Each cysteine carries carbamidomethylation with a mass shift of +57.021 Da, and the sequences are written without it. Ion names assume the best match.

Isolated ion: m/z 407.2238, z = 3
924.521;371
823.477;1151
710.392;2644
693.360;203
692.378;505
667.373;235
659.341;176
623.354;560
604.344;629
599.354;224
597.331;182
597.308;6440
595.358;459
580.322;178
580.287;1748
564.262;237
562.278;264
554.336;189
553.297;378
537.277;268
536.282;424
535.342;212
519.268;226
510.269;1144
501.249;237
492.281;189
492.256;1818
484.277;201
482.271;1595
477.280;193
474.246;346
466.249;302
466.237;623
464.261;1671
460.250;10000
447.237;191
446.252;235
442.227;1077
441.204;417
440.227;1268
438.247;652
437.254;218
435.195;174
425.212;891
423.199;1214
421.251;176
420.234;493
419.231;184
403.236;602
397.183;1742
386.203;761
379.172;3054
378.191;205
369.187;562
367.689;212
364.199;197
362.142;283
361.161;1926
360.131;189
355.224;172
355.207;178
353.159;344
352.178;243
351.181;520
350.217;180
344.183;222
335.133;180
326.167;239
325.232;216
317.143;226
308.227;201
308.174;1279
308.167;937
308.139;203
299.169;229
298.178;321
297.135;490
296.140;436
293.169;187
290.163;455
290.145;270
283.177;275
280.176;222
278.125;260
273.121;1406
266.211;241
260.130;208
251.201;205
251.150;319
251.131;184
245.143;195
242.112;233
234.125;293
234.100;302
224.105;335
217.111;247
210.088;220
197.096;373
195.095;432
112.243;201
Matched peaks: 290.145 (y2 +DR); 403.236 (y3 +L); 460.250 (y4 +G); 597.308 (y5 +H); 710.392 (y6 +L); 823.477 (y7 +I); 924.521 (y8 +T); 296.140 (b3 +HGT); 397.183 (b4 +T); 510.269 (b5 +I); 623.354 (b6 +L); 273.121 (y2-NH3); 386.203 (y3-NH3); 580.287 (y5-NH3); 692.378 (y6-H2O); 693.360 (y6-NH3); 278.125 (b3-H2O); 379.172 (b4-H2O); 492.256 (b5-H2O); 369.187 (a4); 482.271 (a5); 595.358 (a6); 251.150 (int(LH)); 308.174 (int(LHG)); 423.199 (int(HGLD))
Proposed peptide: HGTTILHGLDR, probability 99%
PTMs: none
Elemental formula: C52H86N18O16
Error: +2.2 ppm
Intensity explained: 60%
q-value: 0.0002
From protein: Hemoglobin beta embryonic-1.1 (LOC116059737, A0A8C9WXL1)
Location: 108-118
Neutral mass: 1218.650 Da
Order taken from the database: H1-T3, D10-R11

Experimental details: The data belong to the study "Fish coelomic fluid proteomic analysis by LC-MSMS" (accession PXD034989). Digestion: trypsin. Instrument of acquisition: timsTOF Pro.